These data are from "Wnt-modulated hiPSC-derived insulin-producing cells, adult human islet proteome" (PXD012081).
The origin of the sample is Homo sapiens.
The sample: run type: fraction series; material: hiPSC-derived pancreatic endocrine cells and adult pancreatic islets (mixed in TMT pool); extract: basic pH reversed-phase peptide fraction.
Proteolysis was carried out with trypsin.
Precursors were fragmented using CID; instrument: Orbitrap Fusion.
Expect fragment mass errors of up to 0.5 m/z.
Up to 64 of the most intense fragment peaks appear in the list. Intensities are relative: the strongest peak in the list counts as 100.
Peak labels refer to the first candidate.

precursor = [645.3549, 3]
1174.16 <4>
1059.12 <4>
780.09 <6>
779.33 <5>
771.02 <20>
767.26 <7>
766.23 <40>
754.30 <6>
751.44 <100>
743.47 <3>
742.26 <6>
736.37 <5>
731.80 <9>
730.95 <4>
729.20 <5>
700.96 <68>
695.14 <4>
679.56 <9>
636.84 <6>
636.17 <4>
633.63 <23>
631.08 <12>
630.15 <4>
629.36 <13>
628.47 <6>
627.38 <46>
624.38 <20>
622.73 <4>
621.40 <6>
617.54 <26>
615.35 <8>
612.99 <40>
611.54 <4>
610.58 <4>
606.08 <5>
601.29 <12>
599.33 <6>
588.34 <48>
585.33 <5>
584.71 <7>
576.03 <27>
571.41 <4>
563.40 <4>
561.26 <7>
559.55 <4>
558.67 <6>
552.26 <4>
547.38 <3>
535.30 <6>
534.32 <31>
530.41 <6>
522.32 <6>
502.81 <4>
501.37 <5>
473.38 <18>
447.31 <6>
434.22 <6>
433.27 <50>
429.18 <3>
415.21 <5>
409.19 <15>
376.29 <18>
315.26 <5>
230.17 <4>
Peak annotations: 376.29 = y1 +K[TMT6plex]; 433.27 = y2 +G; 534.32 = y3 +T; 695.14 = b4; 766.23 = b5 +A; 530.41 = b8^2+ +PPV; 700.96 = b11^2+ +DLL; 751.44 = b12^2+ +T; 780.09 = b13^2+ +G; 629.36 = y4-H2O; 576.03 = y9-H2O^2+; 771.02 = b13-H2O^2+; 434.22 = y2 isotope; 535.30 = y3 isotope; 767.26 = b5 isotope
Likeliest peptide: [TMT6plex]-SC[Carbamidomethyl]SMAPPVDLLTGK[TMT6plex], confident
Precursor error: +0.5 ppm
Bond coverage: 6 of 13
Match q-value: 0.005
Observed mass: 1933.043 Da
Residues whose order the peaks leave open: S1-M4, P6-V8, D9-L11